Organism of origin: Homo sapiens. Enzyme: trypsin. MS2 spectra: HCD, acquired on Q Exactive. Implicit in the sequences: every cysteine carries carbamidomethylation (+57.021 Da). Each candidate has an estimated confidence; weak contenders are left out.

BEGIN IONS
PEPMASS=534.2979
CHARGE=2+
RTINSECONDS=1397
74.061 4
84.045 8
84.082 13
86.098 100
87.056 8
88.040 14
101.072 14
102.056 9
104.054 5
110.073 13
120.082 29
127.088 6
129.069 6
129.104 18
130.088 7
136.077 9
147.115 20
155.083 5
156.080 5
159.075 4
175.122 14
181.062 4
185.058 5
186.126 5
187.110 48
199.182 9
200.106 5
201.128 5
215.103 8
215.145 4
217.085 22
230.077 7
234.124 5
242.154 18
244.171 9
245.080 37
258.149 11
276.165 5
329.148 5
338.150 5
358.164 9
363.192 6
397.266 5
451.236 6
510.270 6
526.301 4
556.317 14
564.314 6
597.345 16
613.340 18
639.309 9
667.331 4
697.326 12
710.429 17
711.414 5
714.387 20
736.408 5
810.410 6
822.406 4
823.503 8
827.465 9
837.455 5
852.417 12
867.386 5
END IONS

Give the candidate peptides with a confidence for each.
* DELLAEHIK | confident, 99%

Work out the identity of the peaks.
{"86.098": "immonium L/I", "245.080": "b2", "217.085": "a2", "147.115": "y1", "129.104": "y1-H2O", "710.429": "y6", "597.345": "y5", "88.040": "a1", "84.082": "immonium K-NH3", "110.073": "immonium H", "358.164": "b3", "102.056": "immonium E", "84.045": "immonium E-H2O", "823.503": "y7", "130.088": "y1-NH3", "451.236": "internal LAEH", "338.150": "internal AEH", "397.266": "y3", "526.301": "y4"}

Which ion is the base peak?
For m/z 86.098, the assignment is immonium L/I: the immonium ion of leucine or isoleucine.